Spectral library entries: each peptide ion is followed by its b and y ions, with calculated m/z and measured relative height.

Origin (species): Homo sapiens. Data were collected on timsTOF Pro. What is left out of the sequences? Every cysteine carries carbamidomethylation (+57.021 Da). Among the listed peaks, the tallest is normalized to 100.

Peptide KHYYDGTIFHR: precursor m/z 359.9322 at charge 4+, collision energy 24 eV
• 266.161 ; intensité 19 "b2"
• 312.178 ; intensité 20 "y2"
• 423.217 ; intensité 25 "y7(2+)"
• 429.224 ; intensité 30 "b3"
• 459.246 ; intensité 100 "y3"
• 572.330 ; intensité 33 "y4"
• 592.288 ; intensité 24 "b4"
• 673.378 ; intensité 17 "y5"
• 730.399 ; intensité 23 "y6"
• 764.336 ; intensité 36 "b6"
• 845.426 ; intensité 17 "y7"

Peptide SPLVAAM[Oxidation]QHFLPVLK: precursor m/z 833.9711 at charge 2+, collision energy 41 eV
• 185.092 ; intensité 61 "b2"
• 260.197 ; intensité 29 "y2"
• 298.176 ; intensité 58 "b3"
• 359.265 ; intensité 42 "y3"
• 397.245 ; intensité 55 "b4"
• 456.318 ; intensité 100 "y4"
• 468.282 ; intensité 14 "b5"
• 539.319 ; intensité 37 "b6"
• 569.402 ; intensité 45 "y5"
• 686.354 ; intensité 21 "b7"
• 716.471 ; intensité 15 "y6"
• 814.413 ; intensité 27 "b8"
• 853.529 ; intensité 35 "y7"
• 951.472 ; intensité 21 "b9"
• 981.588 ; intensité 12 "y8"
• 1098.540 ; intensité 11 "b10"
• 1128.623 ; intensité 34 "y9"
• 1199.661 ; intensité 5 "y10"
• 1211.624 ; intensité 10 "b11"
• 1270.698 ; intensité 26 "y11"
• 1482.850 ; intensité 21 "y13"

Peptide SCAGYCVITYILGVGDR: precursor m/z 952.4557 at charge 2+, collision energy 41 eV
• 248.070 ; intensité 23 "b2"
• 290.146 ; intensité 18 "y2"
• 319.107 ; intensité 22 "b3"
• 347.167 ; intensité 60 "y3"
• 376.129 ; intensité 51 "b4"
• 446.236 ; intensité 24 "y4"
• 503.257 ; intensité 100 "y5"
• 539.192 ; intensité 69 "b5"
• 616.341 ; intensité 60 "y6"
• 699.223 ; intensité 41 "b6"
• 729.425 ; intensité 32 "y7"
• 798.291 ; intensité 46 "b7"
• 892.489 ; intensité 21 "y8"
• 911.375 ; intensité 34 "b8"
• 993.536 ; intensité 43 "y9"
• 1012.423 ; intensité 13 "b9"
• 1106.620 ; intensité 23 "y10"
• 1175.486 ; intensité 5 "b10"
• 1205.689 ; intensité 21 "y11"
• 1288.570 ; intensité 13 "b11"
• 1365.719 ; intensité 26 "y12"
• 1458.676 ; intensité 4 "b13"
• 1528.783 ; intensité 23 "y13"